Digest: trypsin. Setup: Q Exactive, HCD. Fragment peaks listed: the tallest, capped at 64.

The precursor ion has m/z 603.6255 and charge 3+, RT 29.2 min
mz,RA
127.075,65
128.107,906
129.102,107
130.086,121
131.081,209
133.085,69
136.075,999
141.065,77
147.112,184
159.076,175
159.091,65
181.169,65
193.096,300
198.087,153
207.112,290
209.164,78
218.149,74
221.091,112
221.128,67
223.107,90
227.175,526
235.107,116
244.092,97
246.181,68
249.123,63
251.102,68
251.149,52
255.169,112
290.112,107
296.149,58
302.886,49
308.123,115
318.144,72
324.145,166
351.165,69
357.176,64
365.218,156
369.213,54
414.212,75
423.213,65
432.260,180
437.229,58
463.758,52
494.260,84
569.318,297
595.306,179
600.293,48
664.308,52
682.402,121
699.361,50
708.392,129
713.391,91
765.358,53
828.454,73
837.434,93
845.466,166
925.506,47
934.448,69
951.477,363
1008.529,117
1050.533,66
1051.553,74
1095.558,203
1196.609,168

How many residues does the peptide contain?
15 amino acid residues.

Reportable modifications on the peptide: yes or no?
The answer is no.

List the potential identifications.
ASGYSFTSYYIHWVK
Probability: 0.99

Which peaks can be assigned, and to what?
- y1+, 147.112
- y2+, 246.181
- y3+, 432.260
- y4+, 569.318
- y5+, 682.402
- y6+, 845.466
- y7+, 1008.529
- y8+, 1095.558
- y9+, 1196.609
- b2+, 159.076
- y1-H2O+, 129.102
- y1-NH3+, 130.086
- b2-H2O+, 141.065
- b3-H2O+, 198.087
- a2+, 131.081
- SGY-H2O internal, 290.112
- SGY internal, 308.123
- YIH internal, 414.212
- HWV internal, 423.213
- IHW internal, 437.229
- YIHW internal, 600.293
- imm. Y, 136.075
- imm. W, 159.091